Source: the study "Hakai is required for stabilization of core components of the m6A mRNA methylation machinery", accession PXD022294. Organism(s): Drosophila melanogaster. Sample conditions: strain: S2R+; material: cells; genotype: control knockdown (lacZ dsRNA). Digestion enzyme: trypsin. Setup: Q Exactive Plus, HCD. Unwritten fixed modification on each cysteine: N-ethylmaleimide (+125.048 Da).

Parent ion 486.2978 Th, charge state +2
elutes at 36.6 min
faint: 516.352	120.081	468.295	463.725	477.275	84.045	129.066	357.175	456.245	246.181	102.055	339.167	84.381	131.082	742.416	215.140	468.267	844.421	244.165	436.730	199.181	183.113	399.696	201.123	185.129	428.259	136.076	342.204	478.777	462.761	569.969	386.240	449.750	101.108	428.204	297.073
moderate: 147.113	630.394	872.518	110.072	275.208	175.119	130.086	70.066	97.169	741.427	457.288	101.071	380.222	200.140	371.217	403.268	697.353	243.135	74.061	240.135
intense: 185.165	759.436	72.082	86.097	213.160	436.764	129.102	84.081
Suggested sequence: VLENLQKK (prob. 0.99)
Molecular formula: C43H78N12O13; Calculated mass: 970.5811 Da; Bond coverage: 7 of 7; Source protein: Paired amphipathic helix protein Sin3a (Sin3A, A0A0B4K765); Stretches of unproven order: none
Ions assigned: 147.11 = y(1), 275.21 = y(2), 403.27 = y(3), 516.35 = y(4), 630.39 = y(5), 759.44 = y(6), 380.22 = y(6)²⁺, 872.52 = y(7), 436.76 = y(7)²⁺, 213.16 = b(2), 342.20 = b(3), 456.25 = b(4), 129.10 = y(1)-H2O, 130.09 = y(1)-NH3, 386.24 = y(3)-NH3, 741.43 = y(6)-H2O, 742.42 = y(6)-NH3, 371.22 = y(6)-H2O²⁺, 185.17 = a(2), 215.14 = internal-LE-CO, 243.14 = internal-LE, 339.17 = internal-LEN-H2O, 357.18 = internal-LEN, 72.08 = V immonium, 84.05 = E-H2O immonium, 84.08 = K-NH3 immonium, 86.10 = L/I immonium, 101.07 = Q immonium, 101.11 = K immonium, 102.06 = E immonium